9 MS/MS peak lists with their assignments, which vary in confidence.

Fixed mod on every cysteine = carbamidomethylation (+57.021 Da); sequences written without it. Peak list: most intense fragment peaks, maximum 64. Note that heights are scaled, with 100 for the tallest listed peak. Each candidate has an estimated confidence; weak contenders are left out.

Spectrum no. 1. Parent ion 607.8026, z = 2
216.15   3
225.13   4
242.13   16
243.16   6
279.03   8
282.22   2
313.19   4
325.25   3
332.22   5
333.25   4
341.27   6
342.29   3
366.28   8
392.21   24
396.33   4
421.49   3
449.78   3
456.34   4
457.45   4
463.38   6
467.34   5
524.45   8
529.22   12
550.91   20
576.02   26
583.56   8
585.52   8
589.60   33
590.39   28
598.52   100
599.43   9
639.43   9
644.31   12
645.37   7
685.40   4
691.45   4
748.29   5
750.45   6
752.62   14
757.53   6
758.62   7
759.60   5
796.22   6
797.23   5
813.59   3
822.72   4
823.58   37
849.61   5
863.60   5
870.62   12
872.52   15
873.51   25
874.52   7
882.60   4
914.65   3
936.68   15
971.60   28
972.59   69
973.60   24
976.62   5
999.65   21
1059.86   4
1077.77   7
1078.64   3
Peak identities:
* 366.28 = y3
* 467.34 = y4
* 524.45 = y5
* 639.43 = y6
* 752.62 = y7
* 823.58 = y8
* 936.68 = y9
* 392.21 = b3
* 463.38 = b4
* 691.45 = b6
* 849.61 = b8
* 598.52 = parent-18(2+)
Peptide matches:
1) M[Oxidation]MIALDGTPNK[Label:13C(6)15N(2)] [more likely than not, 75%]
2) MM[Oxidation]IALDGTPNK[Label:13C(6)15N(2)] [less likely, 25%]
The site of the modification is ambiguous.
Protein match: Enolase (eno, A6QF85); Residues: 95-105

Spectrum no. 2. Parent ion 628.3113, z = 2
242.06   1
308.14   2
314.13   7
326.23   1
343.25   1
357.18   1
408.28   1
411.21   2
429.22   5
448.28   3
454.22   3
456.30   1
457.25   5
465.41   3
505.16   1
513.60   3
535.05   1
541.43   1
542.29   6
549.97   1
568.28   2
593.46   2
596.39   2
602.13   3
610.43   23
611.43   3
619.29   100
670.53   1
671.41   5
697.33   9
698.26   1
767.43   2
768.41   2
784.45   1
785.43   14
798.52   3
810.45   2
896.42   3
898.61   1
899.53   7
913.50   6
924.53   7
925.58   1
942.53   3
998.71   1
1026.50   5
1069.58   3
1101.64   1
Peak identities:
* 314.13 = y2
* 429.22 = y3
* 542.29 = y4
* 671.41 = y5
* 785.43 = y6
* 913.50 = y7
* 457.25 = y7(2+)
* 1026.50 = y8
* 942.53 = b8
* 768.41 = y6-17
* 896.42 = y7-17
* 448.28 = y7-18(2+)
* 454.22 = b4-17
* 697.33 = b6-17
* 810.45 = b7-17
* 924.53 = b8-18
* 619.29 = parent-18(2+)
* 698.26 = b6-17+i
* 925.58 = b8-18+i
Peptide matches:
1) QTIQNELDER[Label:13C(6)15N(4)] [almost certain, 99%]
Modifications: a heavy SILAC label on R10; Chemical formula: C44[13C]6H84N12[15N]4O21; Cleavages seen: 7 of 9; Protein match: Phenylalanine--tRNA ligase alpha subunit (pheS, A6QG39); Residues: 68-77

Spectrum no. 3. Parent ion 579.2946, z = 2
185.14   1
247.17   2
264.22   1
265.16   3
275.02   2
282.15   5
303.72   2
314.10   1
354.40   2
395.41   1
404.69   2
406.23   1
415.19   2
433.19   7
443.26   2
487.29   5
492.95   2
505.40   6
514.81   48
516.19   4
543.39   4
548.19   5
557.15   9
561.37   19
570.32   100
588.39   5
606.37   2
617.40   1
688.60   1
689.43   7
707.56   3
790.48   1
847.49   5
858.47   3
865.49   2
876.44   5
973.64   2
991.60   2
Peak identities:
* 185.14 = y1
* 282.15 = y2
* 505.40 = y4
* 606.37 = y5
* 707.56 = y6
* 404.69 = y7(2+)
* 865.49 = y8
* 514.81 = y9(2+)
* 876.44 = b8
* 588.39 = y5-18
* 689.43 = y6-18
* 847.49 = y8-18
* 275.02 = b2-18
* 433.19 = b4-18
* 858.47 = b8-18
* 570.32 = parent-18(2+)
Peptide matches:
1) EYGTTTGR[Label:13C(6)15N(4)]PR[Label:13C(6)15N(4)] [almost certain, 99%]
Modifications: a heavy SILAC label on R8 and a heavy SILAC label on R10; Chemical formula: C35[13C]12H76N8[15N]8O17; Cleavages seen: 8 of 9; Protein match: Adenylosuccinate synthetase (purA, P65884); Residues: 295-304

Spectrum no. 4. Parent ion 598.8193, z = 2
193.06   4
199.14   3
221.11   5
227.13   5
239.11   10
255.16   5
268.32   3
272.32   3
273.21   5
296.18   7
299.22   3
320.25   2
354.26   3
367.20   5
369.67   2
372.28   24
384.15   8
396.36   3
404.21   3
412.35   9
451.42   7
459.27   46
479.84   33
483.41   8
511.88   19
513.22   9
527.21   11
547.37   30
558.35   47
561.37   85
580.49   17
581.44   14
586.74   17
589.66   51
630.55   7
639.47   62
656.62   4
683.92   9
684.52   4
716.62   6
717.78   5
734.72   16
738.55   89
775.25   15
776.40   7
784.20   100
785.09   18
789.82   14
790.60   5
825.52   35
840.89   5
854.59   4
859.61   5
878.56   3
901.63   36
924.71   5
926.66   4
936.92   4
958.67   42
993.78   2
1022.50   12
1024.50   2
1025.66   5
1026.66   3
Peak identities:
* 239.11 = y2
* 296.18 = y3
* 459.27 = y4
* 558.35 = y5
* 825.52 = y8
* 924.71 = y9
* 527.21 = y10(2+)
* 273.21 = b3
* 372.28 = b4
* 639.47 = b7
* 738.55 = b8
* 901.63 = b9
* 958.67 = b10
* 479.84 = b10(2+)
* 561.37 = b11(2+)
* 221.11 = y2-18
* 255.16 = b3-18
* 354.26 = b4-18
* 589.66 = parent-18(2+)
Peptide matches:
1) SGKVPAVVYGYG [almost certain, 99%]
Modifications: none; Chemical formula: C56H85N13O16; Cleavages seen: 8 of 11; Protein match: Large ribosomal subunit protein bL25 (rplY, Q99WA2); Residues: 24-35

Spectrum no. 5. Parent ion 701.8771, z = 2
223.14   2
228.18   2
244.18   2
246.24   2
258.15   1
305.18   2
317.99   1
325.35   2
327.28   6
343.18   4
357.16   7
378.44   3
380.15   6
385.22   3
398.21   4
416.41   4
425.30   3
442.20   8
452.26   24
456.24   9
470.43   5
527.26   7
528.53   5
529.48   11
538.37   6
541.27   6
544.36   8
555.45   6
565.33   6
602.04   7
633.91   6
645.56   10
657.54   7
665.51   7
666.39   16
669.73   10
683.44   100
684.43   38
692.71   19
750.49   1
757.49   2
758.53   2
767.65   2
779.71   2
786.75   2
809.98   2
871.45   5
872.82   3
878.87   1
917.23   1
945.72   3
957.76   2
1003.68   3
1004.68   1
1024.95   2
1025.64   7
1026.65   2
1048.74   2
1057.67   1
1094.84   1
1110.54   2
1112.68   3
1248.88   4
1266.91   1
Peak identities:
* 378.44 = y3
* 758.53 = y6
* 544.36 = y9(2+)
* 602.04 = y10(2+)
* 1025.64 = b9
* 1112.68 = b10
* 1248.88 = b11
* 385.22 = b4-18
* 645.56 = b6 or y11(2+)
* 692.71 = parent-18(2+)
* 1026.65 = b9+i
Peptide matches:
1) ISDSEIK[Label:13C(6)15N(2)]EDSK[Label:13C(6)15N(2)]K[Label:13C(6)15N(2)] [about even, 50%]

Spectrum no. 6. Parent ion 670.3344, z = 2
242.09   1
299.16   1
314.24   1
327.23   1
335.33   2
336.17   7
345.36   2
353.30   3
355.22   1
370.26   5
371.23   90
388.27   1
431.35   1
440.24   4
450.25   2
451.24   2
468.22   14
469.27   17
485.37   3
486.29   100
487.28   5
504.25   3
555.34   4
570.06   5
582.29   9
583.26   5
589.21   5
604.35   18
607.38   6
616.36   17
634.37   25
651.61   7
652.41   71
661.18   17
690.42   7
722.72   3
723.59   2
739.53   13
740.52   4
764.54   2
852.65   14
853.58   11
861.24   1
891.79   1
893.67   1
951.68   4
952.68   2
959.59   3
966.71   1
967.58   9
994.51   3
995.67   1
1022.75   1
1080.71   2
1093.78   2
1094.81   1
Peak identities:
* 589.21 = y5
* 690.42 = y6
* 967.58 = y8
* 1080.71 = y9
* 485.37 = y4-17
* 582.29 = y10-18(2+)
* 469.27 = b5-18
* 661.18 = parent-18(2+)
Peptide matches:
1) TGTINYTSAFEK[Label:13C(6)15N(2)] [highly likely, 85%]
Modifications: a heavy SILAC label on K12; Chemical formula: C53[13C]6H90N12[15N]2O21; Cleavages seen: 4 of 11; Protein match: Uncharacterized protein (NWMN_0755, A0A0H3KBL5); Residues: 164-175

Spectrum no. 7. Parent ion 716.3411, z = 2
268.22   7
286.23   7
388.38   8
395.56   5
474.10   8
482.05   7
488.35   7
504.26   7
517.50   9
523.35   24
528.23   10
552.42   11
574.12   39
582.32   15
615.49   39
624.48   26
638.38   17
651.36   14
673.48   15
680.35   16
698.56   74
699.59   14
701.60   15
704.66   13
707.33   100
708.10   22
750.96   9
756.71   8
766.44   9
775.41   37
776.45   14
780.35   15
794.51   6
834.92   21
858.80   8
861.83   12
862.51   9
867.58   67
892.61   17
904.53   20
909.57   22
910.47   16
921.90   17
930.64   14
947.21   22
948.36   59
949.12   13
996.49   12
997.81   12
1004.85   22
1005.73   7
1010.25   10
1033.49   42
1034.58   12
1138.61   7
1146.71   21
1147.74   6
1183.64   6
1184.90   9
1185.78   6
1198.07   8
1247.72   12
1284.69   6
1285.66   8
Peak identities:
* 523.35 = y4
* 638.38 = y5
* 775.41 = y6
* 388.38 = y6(2+)
* 904.53 = y7
* 1033.49 = y8
* 517.50 = y8(2+)
* 1146.71 = y9
* 574.12 = y9(2+)
* 1247.72 = y10
* 624.48 = y10(2+)
* 286.23 = b3
* 528.23 = b5
* 794.51 = b7
* 909.57 = b8
* 1285.66 = b11
* 615.49 = y10-18(2+)
* 268.22 = b3-18
* 766.44 = a7
* 707.33 = parent-18(2+)
* 910.47 = b8+i
* 1034.58 = y8+i
* 1147.74 = y9+i
Peptide matches:
1) SPTIEEHDFQTK [almost certain, 99%]
Modifications: none; Chemical formula: C62H94N16O23; Cleavages seen: 8 of 11; Protein match: Translation initiation factor IF-3 (infC, A6QHL4); Residues: 95-106

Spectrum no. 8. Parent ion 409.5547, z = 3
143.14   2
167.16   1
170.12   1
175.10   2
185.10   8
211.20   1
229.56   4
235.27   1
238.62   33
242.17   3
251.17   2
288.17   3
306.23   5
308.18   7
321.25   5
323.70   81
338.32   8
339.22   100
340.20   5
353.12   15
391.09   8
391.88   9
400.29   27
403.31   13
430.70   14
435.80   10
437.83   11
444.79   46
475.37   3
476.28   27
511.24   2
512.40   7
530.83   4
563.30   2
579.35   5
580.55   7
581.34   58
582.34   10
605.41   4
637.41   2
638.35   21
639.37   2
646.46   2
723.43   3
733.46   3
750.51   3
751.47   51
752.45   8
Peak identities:
* 185.10 = y1
* 242.17 = y2
* 339.22 = y3
* 476.28 = y4
* 238.62 = y4(2+)
* 646.46 = y6
* 323.70 = y6(2+)
* 437.83 = y8(2+)
* 530.83 = y10(2+)
* 353.12 = b3
* 581.34 = b5
* 638.35 = b6
* 751.47 = b7
* 444.79 = b8(2+)
* 321.25 = y3-18
* 563.30 = b5-18
* 733.46 = b7-18
* 435.80 = b8-18(2+)
* 582.34 = b5+i
* 639.37 = b6+i
* 752.45 = b7+i
Peptide matches:
1) R[Label:13C(6)15N(4)]ADIDGLHPGR[Label:13C(6)15N(4)] [almost certain, 99%]
Modifications: a heavy SILAC label on R1 and a heavy SILAC label on R11; Chemical formula: C38[13C]12H83N11[15N]8O16; Cleavages seen: 8 of 10

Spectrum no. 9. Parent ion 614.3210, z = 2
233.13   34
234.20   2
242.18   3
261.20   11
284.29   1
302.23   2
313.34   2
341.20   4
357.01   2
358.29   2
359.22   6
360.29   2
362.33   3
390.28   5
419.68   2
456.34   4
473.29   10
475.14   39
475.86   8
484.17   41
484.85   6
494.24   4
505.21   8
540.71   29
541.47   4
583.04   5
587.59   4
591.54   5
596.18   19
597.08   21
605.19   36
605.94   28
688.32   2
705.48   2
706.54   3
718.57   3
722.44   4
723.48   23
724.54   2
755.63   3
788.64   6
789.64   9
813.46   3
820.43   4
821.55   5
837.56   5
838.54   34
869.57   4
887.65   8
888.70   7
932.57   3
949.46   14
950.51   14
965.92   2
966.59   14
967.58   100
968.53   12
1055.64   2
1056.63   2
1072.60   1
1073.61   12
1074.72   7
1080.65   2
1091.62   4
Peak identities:
* 302.23 = y2
* 359.22 = y3
* 473.29 = y4
* 723.48 = y6
* 838.54 = y7
* 967.58 = y8
* 484.17 = y8(2+)
* 1080.65 = y9
* 540.71 = y9(2+)
* 261.20 = b2
* 390.28 = b3
* 505.21 = b4
* 869.57 = b7
* 1073.61 = b9
* 284.29 = y2-18
* 341.20 = y3-18
* 456.34 = y4-17
* 705.48 = y6-18
* 820.43 = y7-18
* 821.55 = y7-17
* 949.46 = y8-18
* 1055.64 = b9-18
* 1056.63 = b9-17
* 233.13 = a2
* 605.19 = parent-18(2+)
* 360.29 = y3+i
* 724.54 = y6+i
* 968.53 = y8+i
* 1074.72 = b9+i
Peptide matches:
1) FIEDNK[Label:13C(6)15N(2)]NGFK[Label:13C(6)15N(2)] [almost certain, 99%]
Modifications: a heavy SILAC label on K6 and a heavy SILAC label on K10; Chemical formula: C43[13C]12H82N10[15N]4O17; Cleavages seen: 8 of 9; Protein match: Ketol-acid reductoisomerase (NADP(+)) (ilvC, A6QIQ2); Residues: 290-299

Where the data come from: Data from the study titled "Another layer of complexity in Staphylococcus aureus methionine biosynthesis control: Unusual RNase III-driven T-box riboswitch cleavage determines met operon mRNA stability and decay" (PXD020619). Derived from Staphylococcus aureus subsp. aureus str. Newman. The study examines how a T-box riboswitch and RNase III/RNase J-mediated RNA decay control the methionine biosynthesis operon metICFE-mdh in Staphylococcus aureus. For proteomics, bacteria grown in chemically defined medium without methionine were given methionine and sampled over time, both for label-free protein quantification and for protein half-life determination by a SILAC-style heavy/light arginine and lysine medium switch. Peptides were generated by digestion with trypsin. The fragment scans are low resolution (about ±0.5 m/z).